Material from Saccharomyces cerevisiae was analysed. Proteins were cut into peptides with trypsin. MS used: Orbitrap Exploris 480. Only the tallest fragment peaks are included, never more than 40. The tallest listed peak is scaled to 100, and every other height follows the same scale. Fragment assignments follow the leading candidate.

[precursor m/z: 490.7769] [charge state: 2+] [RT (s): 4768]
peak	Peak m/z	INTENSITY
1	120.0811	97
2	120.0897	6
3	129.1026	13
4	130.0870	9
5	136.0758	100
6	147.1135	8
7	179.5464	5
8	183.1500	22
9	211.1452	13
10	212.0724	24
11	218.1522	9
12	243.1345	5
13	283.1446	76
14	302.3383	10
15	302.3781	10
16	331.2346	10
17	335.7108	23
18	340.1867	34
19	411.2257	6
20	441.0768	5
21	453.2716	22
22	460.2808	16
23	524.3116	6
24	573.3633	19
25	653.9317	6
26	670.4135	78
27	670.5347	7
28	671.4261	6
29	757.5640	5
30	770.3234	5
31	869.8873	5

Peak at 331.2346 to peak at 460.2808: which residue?
Gap 129.0462: glutamate (E), residue mass 129.0426.

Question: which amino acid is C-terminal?
That is lysine (K).

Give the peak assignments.
147.1135 y1 +K; 218.1522 y2 +A; 331.2346 y3 +L; 460.2808 y4 +E; 573.3633 y5 +I; 670.4135 y6 +P; 335.7108 y6 2+; 129.1026 y1-H2O; 130.0870 y1-NH3; 283.1446 a2; 183.1500 int PI-CO; 211.1452 int PI; 243.1345 int IE; 340.1867 int PIE; 453.2716 int PIEL; 524.3116 int PIELA; 120.0811 Imm-F; 136.0758 Imm-Y

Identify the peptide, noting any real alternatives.
FYPIELAK 0.99

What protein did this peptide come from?
Aminomethyltransferase, mitochondrial (GCV1, P48015), residues 382 to 389.